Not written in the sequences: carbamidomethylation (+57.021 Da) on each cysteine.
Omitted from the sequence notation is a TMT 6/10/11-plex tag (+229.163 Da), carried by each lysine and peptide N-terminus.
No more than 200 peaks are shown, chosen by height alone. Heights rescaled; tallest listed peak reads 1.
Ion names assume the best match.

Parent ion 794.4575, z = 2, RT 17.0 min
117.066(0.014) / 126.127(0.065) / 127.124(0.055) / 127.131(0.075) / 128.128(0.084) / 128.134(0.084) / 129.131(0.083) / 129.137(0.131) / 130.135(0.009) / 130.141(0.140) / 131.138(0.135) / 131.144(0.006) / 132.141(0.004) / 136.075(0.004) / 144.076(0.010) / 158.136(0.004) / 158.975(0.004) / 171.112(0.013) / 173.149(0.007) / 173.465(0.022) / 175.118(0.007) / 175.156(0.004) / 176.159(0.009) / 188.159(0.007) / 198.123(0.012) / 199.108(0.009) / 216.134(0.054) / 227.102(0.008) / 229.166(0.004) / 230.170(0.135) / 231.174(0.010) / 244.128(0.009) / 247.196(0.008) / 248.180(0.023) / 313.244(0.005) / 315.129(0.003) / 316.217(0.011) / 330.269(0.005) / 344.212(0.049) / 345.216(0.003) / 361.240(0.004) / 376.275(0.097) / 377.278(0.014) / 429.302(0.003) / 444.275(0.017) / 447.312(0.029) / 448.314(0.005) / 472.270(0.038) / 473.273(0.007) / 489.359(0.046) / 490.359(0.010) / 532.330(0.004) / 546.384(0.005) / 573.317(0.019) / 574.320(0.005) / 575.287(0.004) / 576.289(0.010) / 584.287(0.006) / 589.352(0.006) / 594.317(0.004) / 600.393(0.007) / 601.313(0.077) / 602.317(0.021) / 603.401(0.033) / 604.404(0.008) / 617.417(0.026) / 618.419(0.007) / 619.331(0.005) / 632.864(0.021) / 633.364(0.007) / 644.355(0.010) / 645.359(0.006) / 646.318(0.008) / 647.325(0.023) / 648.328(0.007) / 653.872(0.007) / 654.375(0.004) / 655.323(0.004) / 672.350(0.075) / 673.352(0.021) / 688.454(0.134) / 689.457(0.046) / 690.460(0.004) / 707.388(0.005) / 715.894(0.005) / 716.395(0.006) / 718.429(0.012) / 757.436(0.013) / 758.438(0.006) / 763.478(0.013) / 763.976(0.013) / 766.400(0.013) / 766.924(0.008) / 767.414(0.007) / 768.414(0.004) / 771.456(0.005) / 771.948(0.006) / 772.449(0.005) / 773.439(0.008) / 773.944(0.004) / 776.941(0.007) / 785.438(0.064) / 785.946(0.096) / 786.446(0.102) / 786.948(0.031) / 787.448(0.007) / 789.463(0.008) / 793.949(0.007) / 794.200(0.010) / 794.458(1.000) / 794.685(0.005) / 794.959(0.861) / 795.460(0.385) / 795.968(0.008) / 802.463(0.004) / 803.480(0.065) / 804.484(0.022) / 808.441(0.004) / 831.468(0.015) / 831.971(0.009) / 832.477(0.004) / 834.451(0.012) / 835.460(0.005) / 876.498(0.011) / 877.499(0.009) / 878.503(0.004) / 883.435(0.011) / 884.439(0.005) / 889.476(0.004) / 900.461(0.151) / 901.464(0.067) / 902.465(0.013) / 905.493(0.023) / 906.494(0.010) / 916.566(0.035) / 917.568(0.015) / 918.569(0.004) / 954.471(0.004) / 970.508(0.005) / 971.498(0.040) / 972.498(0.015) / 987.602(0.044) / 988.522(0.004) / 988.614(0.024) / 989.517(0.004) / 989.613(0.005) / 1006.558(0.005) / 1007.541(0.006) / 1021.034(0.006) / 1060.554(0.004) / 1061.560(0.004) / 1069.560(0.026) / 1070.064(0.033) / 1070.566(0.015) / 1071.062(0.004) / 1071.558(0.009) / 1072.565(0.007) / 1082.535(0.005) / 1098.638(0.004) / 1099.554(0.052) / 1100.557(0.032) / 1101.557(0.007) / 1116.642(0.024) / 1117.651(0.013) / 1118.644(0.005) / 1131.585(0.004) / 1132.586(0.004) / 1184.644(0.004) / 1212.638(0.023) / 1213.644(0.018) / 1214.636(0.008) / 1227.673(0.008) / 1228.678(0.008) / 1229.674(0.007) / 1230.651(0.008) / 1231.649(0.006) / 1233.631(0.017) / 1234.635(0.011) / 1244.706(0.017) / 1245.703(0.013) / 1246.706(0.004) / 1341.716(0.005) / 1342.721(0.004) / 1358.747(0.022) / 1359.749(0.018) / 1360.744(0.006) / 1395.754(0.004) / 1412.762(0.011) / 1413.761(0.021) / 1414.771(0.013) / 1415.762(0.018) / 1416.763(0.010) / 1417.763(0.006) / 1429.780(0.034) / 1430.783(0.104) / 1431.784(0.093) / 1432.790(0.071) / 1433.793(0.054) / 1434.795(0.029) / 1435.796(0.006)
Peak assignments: 376.275 y1, 489.359 y2, 617.417 y3, 688.454 y4, 803.480 y5, 916.566 y6, 987.602 y7, 1116.642 y8, 1244.706 y9, 344.212 b1, 472.270 b2, 601.313 b3, 672.350 b4, 785.438 b5, 900.461 b6, 971.498 b7, 1099.554 b8, 1212.638 b9, 600.393 y3-NH3, 1098.638 y8-H2O, 1227.673 y9-NH3, 584.287 b3-NH3, 655.323 b4-NH3, 883.435 b6-NH3, 954.471 b7-NH3, 1082.535 b8-NH3, 316.217 a1, 444.275 a2, 573.317 a3, 644.355 a4, 757.436 a5, 1071.558 a8, 1184.644 a9, 785.946 precursor-NH3++, 794.458 precursor++, 315.129 int(DAQ), 230.170 intact tag, 126.127 reporter ion, 127.124 reporter ion, 127.131 reporter ion, 128.128 reporter ion, 128.134 reporter ion, 129.131 reporter ion, 129.137 reporter ion, 130.135 reporter ion, 130.141 reporter ion, 131.138 reporter ion, 131.144 reporter ion, 132.141 reporter ion M+1, 231.174 intact tag M+1, 345.216 b1 M+1, 377.278 y1 M+1, 473.273 b2 M+1, 490.359 y2 M+1, 574.320 a3 M+1, 602.317 b3 M+1, 618.419 y3 M+1, 645.359 a4 M+1, 673.352 b4 M+1, 689.457 y4 M+1, 690.460 y4 M+2, 758.438 a5 M+1, 786.446 precursor-NH3++ M+1, 786.948 precursor-NH3++ M+2, 787.448 precursor-NH3++ M+3, 794.959 precursor++ M+1, 795.460 precursor++ M+2, 795.968 precursor++ M+3, 804.484 y5 M+1, 884.439 b6-NH3 M+1, 901.464 b6 M+1, 902.465 b6 M+2, 917.568 y6 M+1, 918.569 y6 M+2, 972.498 b7 M+1, 1072.565 a8 M+1, 1100.557 b8 M+1, 1101.557 b8 M+2, 1117.651 y8 M+1, 1213.644 b9 M+1, 1228.678 y9-NH3 M+1, 1229.674 y9-NH3 M+2, 1245.703 y9 M+1, 1246.706 y9 M+2
Possible identities:
* NQEAIDAQLK, probability 99%
PTMs: only the fixed ones
Formula: C63[13C]8H120N16[15N]2O22
Calculated mass: 1586.9034 Da
Error: -1.8 ppm
Cleavages seen: 9 of 9
Protein: Reticulon-like protein (CTHT_0038600, G0S8M4)
Organism: Chaetomium thermophilum

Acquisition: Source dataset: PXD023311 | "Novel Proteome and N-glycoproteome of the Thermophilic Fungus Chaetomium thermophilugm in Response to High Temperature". Species of origin: Thermochaetoides thermophila. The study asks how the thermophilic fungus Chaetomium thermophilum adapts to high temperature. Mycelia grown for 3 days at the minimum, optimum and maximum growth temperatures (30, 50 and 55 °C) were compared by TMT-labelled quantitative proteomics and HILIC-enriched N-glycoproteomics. Sample details: strain: CGMCC 3.17990; material: mycelium; medium: CCM medium; time: 3 days growth; temperature: 30, 50 and 55 °C mixed in one TMT set; fraction: 10. Digested with trypsin. Spectra from Q Exactive Plus, fragmentation method HCD.